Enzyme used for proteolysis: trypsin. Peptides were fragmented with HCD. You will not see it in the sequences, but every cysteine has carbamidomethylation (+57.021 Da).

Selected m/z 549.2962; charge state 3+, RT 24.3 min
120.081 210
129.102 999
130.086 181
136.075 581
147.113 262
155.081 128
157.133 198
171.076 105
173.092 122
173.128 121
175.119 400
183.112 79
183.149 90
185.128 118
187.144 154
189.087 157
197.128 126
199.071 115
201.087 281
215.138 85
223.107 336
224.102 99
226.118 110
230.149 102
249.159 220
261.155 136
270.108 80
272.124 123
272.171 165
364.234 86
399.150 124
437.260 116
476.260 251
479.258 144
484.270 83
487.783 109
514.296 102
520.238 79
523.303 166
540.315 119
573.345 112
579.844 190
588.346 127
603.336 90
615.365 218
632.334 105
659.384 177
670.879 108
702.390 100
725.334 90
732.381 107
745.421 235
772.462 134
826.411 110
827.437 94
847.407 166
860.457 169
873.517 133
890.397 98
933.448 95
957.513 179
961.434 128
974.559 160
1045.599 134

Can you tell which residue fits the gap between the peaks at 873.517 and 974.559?
Gap: 101.042 | Match: threonine (T) | Residue mass: 101.048

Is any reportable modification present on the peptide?
No modification to report.

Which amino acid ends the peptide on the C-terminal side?
The residue is lysine (K).

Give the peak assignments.
y1-H2O at 129.102, y1-NH3 at 130.086, y1 at 147.113, a2 at 189.087, b2-H2O at 199.071, y2 at 261.155, b3-H2O at 270.108, int. AEA at 272.124, b4-H2O at 399.150, y7 2+ at 437.260, y8 2+ at 487.783, y9-H2O 2+ at 514.296, y9 2+ at 523.303, y10 2+ at 579.844, y11 2+ at 615.365, y5 at 632.334, y12-H2O 2+ at 670.879, y6 at 745.421, y7 at 873.517, y8 at 974.559, y9 at 1045.599

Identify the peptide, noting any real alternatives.
ESAEALATKLNKENK
Confidence: 99%
Next best: none in contention

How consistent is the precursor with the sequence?
Theoretical m/z = 549.2967, thus error = -0.9 ppm.

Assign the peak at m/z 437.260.
At m/z 437.260 the ion is y7 2+, which denotes the last 7 residues (KLNKENK), charge 2+.

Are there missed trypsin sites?
The sequence shows 2: after K9 and K12.